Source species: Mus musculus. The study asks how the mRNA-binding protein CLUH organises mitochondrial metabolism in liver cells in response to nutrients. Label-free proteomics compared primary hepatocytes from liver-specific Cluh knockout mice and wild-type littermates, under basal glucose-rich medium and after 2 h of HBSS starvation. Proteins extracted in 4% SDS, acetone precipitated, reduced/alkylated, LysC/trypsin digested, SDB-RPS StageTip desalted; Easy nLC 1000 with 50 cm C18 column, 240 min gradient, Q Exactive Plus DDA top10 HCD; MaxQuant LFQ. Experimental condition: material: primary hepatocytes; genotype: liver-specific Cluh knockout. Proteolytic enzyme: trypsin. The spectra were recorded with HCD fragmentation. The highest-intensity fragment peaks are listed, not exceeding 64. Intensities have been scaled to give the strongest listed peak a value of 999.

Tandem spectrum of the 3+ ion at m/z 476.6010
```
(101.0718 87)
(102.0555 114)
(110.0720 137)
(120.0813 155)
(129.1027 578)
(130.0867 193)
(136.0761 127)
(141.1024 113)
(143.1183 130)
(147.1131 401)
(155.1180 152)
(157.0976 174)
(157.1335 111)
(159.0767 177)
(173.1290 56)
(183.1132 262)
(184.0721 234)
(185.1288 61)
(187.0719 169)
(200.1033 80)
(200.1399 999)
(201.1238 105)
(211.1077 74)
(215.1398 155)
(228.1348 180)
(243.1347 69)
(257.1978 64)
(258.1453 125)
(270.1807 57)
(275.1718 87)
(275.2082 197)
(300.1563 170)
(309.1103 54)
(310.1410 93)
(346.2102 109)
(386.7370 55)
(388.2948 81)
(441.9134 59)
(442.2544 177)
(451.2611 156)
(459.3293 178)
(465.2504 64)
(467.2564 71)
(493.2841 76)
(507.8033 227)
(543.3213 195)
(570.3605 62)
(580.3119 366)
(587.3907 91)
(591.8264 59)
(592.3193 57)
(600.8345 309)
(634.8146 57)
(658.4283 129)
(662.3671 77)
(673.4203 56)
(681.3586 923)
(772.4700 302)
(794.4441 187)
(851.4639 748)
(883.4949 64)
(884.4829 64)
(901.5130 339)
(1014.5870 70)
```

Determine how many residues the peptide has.
Length: 13 residues.

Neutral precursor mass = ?
(m/z − 1.00728) × 3 = 1426.781 Da.

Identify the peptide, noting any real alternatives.
1) NLDALENAQAIKK: firm

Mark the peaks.
y1 = 147.1131; y2 = 275.2082; y3 = 388.2948; y4 = 459.3293; y5 = 587.3907; y6 = 658.4283; y7 = 772.4700; y7++ = 386.7370; y8 = 901.5130; y8++ = 451.2611; y9 = 1014.5870; y9++ = 507.8033; y10++ = 543.3213; y11++ = 600.8345; b2 = 228.1348; y1-H2O = 129.1027; y1-NH3 = 130.0867; y2-H2O = 257.1978; y5-NH3 = 570.3605; y8-H2O = 883.4949; y8-NH3 = 884.4829; y8-H2O++ = 442.2544; y11-H2O++ = 591.8264; y11-NH3++ = 592.3193; b2-NH3 = 211.1077; a2 = 200.1399; internal AL-CO = 157.1335; internal DA-CO = 159.0767; internal AL = 185.1288; internal DA = 187.0719; internal AQ = 200.1033; internal LE-CO = 215.1398; internal LE = 243.1347; internal LDA = 300.1563; Q immonium = 101.0718; E immonium = 102.0555

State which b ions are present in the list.
b2.